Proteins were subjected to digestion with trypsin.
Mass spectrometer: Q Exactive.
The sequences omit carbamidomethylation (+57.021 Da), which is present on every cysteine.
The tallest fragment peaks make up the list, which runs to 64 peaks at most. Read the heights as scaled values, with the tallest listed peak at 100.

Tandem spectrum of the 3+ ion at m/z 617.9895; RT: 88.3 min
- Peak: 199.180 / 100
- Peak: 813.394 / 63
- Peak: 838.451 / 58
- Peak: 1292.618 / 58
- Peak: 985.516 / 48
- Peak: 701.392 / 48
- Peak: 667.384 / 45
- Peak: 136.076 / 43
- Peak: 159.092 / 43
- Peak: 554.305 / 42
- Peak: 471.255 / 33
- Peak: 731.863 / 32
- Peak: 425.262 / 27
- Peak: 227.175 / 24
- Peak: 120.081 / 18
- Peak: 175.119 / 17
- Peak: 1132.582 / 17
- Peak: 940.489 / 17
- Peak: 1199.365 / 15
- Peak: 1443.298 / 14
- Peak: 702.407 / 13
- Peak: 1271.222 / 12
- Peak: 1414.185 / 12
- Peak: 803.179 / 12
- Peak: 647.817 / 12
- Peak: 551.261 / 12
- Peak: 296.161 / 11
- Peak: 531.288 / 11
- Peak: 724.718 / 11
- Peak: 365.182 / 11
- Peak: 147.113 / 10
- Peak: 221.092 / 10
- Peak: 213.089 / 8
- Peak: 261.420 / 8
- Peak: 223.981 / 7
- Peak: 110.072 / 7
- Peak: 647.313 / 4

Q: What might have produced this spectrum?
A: LLYGICFFHAVVQER
P(correct): 99%

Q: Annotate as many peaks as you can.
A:
immonium H	110.072
immonium F	120.081
immonium Y	136.076
y1	175.119
a2	199.180
internal YG	221.092
b2	227.175
y4	531.288
y6	701.392
y12(2+)	731.863
y13(2+)	813.394
y7	838.451
y8	985.516
y9	1132.582
y10	1292.618

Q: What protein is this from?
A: Dynein heavy chain at 62B (Dhc62B, Q7KVA7), residues 3514 to 3528.